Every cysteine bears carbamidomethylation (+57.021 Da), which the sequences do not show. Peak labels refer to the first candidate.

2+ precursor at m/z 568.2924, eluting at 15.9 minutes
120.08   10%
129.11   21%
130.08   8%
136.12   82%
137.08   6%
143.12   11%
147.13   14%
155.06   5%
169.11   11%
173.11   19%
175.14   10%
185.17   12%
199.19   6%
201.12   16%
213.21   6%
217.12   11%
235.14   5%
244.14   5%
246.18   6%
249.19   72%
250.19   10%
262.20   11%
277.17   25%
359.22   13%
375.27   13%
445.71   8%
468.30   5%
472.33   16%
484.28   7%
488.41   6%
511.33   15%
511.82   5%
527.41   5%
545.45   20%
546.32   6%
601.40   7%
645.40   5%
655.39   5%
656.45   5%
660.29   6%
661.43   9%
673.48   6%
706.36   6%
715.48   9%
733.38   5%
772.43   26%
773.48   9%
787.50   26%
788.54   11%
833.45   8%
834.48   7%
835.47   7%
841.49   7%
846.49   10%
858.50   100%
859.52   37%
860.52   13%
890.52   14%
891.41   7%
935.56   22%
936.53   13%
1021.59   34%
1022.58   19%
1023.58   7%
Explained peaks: 175.14 = y1 +R; 359.22 = y3 +AI; 472.33 = y4 +I; 601.40 = y5 +E; 715.48 = y6 +N; 772.43 = y7 +G; 935.56 = y8 +Y; 468.30 = y8^2; 201.12 = b2 +AE; 173.11 = a2; 136.12 = Imm-Y; 773.48 = y7 isotope; 936.53 = y8 isotope
Best candidate: AEYGNEIAIR
Estimated probability: 0.99
Mods: none; Molecular formula: C49H78N14O17; Calculated monoisotopic mass: 1134.5669 Da; Bonds covered: 7 of 9; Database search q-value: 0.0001; Protein's organism: Nitrosopumilus maritimus; Order not shown by the fragments: A1-E2, A8-I9

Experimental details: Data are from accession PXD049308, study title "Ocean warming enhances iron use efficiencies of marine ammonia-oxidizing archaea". The sample was taken from Nitrosopumilus maritimus SCM1. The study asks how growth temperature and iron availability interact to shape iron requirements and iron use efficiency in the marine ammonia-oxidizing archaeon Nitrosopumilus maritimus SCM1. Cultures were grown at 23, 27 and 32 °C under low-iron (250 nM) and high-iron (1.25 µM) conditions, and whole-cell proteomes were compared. Conditions of this sample: strain: SCM1; material: whole cells; medium: trace metal clean medium with 1 mM ammonia. Proteolysis was carried out with trypsin. Spectra were acquired on Orbitrap Fusion. Expect fragment mass errors of up to 0.5 m/z.